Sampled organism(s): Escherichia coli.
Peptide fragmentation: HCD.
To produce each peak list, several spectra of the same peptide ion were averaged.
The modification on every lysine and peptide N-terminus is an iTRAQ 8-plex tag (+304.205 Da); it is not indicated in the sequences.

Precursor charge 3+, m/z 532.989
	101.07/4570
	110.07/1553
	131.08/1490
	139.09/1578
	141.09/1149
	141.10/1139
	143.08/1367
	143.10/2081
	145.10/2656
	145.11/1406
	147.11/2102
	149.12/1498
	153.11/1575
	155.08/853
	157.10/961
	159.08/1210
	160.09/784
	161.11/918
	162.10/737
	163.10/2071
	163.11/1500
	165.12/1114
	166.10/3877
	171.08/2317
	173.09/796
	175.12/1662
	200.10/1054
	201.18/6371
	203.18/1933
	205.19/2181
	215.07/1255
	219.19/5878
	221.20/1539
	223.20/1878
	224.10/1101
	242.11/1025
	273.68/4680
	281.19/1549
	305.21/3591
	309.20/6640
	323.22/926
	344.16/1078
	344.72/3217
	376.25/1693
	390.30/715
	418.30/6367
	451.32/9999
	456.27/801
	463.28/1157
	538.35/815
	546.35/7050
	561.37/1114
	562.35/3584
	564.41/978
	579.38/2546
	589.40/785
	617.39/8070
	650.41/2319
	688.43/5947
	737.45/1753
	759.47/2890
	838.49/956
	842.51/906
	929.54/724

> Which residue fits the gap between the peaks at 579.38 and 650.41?
The gap amounts to 71.03; the matching residue is alanine (A) at residue mass 71.04.

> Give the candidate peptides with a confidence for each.
LQAAATSAQK
Estimated confidence: almost certain

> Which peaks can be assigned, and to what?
{"Imm-Q": 101.07, "cleaved tag": 305.21, "a1": 390.30, "b1": 418.30, "y1": 451.32, "b2": 546.35, "y2-H2O": 561.37, "y2-NH3": 562.35, "y2": 579.38, "a3": 589.40, "b3": 617.39, "y3": 650.41, "b4": 688.43, "y4": 737.45, "b5": 759.47, "y5": 838.49, "b6-H2O": 842.51, "b7-H2O": 929.54}

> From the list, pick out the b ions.
b1, b2, b3, b4 and b5.